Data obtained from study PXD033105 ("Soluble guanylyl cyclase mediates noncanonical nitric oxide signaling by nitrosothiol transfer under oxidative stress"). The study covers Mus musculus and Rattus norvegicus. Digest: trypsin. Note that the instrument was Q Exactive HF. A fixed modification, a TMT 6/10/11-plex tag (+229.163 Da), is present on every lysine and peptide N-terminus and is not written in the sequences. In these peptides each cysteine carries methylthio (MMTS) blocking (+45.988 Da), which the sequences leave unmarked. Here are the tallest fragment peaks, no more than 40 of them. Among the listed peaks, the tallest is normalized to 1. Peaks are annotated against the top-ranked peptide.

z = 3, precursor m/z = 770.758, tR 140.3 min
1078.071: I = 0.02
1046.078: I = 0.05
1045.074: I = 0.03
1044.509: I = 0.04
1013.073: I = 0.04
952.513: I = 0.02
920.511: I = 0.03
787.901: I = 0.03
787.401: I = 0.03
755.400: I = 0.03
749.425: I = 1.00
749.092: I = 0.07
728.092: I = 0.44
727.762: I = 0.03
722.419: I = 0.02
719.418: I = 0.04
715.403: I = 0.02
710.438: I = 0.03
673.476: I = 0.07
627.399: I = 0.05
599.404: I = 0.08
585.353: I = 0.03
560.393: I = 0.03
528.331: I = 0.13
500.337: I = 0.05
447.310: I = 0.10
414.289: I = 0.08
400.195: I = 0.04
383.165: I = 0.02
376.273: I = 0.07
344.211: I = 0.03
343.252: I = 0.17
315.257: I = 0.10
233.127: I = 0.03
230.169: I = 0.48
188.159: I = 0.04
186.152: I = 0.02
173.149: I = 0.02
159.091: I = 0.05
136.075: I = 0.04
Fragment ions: 376.273 y1; 447.310 y2; 560.393 y3; 673.476 y4; 343.252 b1; 414.289 b2; 528.331 b3; 627.399 b4; 710.438 b5-CH4SO; 315.257 a1; 500.337 a3; 599.404 a4; 749.425 prec-CH4SO^3+; 136.075 imm Y; 230.169 tag ion
Shortlist: {"LANVM[+15.9949]M[+15.9949]GPYRQDLLAK": "99%"}
Theoretical neutral mass: 2309.2641 Da | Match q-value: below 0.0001 | Measured neutral mass: 2309.252 Da